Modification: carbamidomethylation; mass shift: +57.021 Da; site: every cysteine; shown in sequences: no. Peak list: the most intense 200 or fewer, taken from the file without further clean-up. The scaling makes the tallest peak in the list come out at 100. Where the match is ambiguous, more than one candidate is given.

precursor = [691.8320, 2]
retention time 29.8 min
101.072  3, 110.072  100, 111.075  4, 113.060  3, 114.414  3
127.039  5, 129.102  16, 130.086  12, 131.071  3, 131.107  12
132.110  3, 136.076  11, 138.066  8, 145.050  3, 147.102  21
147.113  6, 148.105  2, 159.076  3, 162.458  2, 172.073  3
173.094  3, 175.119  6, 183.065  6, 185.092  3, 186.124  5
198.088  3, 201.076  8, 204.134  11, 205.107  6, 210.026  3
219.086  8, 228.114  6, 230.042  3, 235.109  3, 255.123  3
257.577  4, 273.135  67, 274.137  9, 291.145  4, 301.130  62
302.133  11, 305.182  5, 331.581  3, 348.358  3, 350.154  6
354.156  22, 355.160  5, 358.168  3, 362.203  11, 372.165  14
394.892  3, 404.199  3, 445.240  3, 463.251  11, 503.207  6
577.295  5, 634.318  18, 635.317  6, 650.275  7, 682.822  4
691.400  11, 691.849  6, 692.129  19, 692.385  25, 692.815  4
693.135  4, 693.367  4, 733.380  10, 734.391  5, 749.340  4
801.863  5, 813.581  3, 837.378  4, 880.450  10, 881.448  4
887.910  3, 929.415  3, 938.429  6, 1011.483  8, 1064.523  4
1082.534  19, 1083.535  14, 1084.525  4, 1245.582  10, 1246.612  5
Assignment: HYAMFVGNTGTGK - firm
PTMs: none; Chemical formula: C61H91N17O18S; Theoretical neutral mass: 1381.6449 Da; Mass error: +3.3 ppm; Explained intensity: 67%; Backbone bonds with an ion: 12 of 12; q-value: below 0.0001; Residues whose order the peaks leave open: none
Explained peaks: imm. H = 110.072, imm. H iso1 = 111.075, y1-18 = 129.102, y1-17 = 130.086, imm. Y = 136.076, y1 = 147.113, internal-TG = 159.076, internal-GN = 172.073, y2-18 = 186.124, y2 = 204.134, internal-YA = 235.109, a2 = 273.135, a2 iso1 = 274.137, b2 = 301.130, b2 iso1 = 302.133, y3 = 305.182, internal-AMF = 350.154, b3-18 = 354.156, b3-18 iso1 = 355.160, y4 = 362.203, b3 = 372.165, y5-18 = 445.240, y5 = 463.251, b4 = 503.207, y6 = 577.295, y7 = 634.318, y7 iso1 = 635.317, b5 = 650.275, parent-18^2 = 682.822, y8 = 733.380, b6 = 749.340, y9 = 880.450, y9 iso1 = 881.448, y10 = 1011.483, y11-18 = 1064.523, y11 = 1082.534, y11 iso1 = 1083.535, y12 = 1245.582

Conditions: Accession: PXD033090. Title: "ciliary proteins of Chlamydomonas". The sample comes from Chlamydomonas reinhardtii. Sample details: strain: 21gr (CC-1690, mt+); genotype: wild type; material: cilia. The peptides come from proteins digested with trypsin. Instrument and fragmentation method: Q Exactive HF, HCD.